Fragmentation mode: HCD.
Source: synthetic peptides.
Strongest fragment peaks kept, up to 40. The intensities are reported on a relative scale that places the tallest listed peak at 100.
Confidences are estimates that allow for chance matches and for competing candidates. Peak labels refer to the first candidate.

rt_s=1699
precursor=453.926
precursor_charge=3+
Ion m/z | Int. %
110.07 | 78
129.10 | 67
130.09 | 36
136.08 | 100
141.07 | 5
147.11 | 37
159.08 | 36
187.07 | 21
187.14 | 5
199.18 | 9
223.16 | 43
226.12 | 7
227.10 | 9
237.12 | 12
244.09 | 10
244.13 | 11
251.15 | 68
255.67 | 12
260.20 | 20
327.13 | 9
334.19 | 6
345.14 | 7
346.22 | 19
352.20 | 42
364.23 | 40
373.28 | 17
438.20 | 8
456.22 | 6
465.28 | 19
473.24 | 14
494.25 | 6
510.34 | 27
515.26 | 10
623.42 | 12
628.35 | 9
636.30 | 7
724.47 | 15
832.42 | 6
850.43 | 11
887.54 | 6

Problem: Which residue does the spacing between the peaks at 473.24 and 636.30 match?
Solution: The separation is 163.06, consistent with tyrosine (Y) at residue mass 163.06.

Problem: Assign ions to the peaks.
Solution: 147.11: y1 +K; 260.20: y2 +I; 373.28: y3 +I; 187.14: y3(2+); 510.34: y4 +H; 255.67: y4(2+); 623.42: y5 +L; 724.47: y6 +T; 887.54: y7 +Y; 244.13: b2 +KD; 473.24: b5 +AGT; 237.12: b5(2+); 636.30: b6 +Y; 850.43: b8 +TL; 494.25: b9(2+) +H; 129.10: y1-H2O; 130.09: y1-NH3; 226.12: b2-H2O; 227.10: b2-NH3; 832.42: b8-H2O; 141.07: int GT-H2O; 159.08: int GT; 187.07: int DA; 223.16: int LH-CO; 244.09: int DAG; 251.15: int LH; 334.19: int TLH-H2O; 345.14: int DAGT; 352.20: int TLH; 364.23: int LHI; 465.28: int TLHI; 515.26: int YTLH; 110.07: Imm-H; 136.08: Imm-Y

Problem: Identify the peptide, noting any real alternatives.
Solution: KDAGTYTLHIIK, 99%

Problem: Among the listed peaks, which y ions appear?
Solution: y1, y2, y3, y4, y5, y6 and y7.

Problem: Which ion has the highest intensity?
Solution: Identity of m/z 136.08: Imm-Y - the immonium ion of tyrosine.